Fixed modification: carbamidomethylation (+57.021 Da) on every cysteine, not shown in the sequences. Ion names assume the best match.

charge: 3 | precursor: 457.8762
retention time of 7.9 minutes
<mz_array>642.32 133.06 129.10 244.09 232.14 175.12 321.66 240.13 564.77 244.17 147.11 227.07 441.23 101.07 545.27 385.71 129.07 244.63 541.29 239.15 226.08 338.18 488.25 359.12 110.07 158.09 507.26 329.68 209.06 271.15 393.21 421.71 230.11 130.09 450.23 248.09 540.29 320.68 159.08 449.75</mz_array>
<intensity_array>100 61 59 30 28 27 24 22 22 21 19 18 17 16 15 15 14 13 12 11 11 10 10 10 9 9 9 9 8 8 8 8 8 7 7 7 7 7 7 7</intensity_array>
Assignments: {"imm(Q)": 101.07, "y1-NH3": 158.09, "y1": 175.12, "b2-H2O": 226.08, "b2-NH3": 227.07, "b2": 244.09, "y4(2+)": 244.63, "y6(2+)": 321.66, "b3": 359.12, "y7(2+)": 385.71, "y8-NH3(2+)": 441.23, "y8(2+)": 449.75, "y4": 488.25, "y9(2+)": 507.26, "y5": 545.27, "y10(2+)": 564.77, "y6": 642.32}
Assignment: DQDDQKPGPSER
Reliability: 99%
Modified residues: none
Precursor mass error: +0.4 ppm
Explained intensity: 49%
Protein match: Scaffold attachment factor B1 (SAFB, Q15424)
Protein positions: 538-549
Protein's organism: Homo sapiens
Precursor neutral mass: 1370.607 Da

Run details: The biological source of the sample is Homo sapiens. Recorded for this sample: strain: SH-SY5Y; material: cells; genotype: TurboID-TDP43 C244A mutant; extract: streptavidin pull-down. Protein digestion was performed with trypsin. MS2 spectra: HCD, acquired on Q Exactive.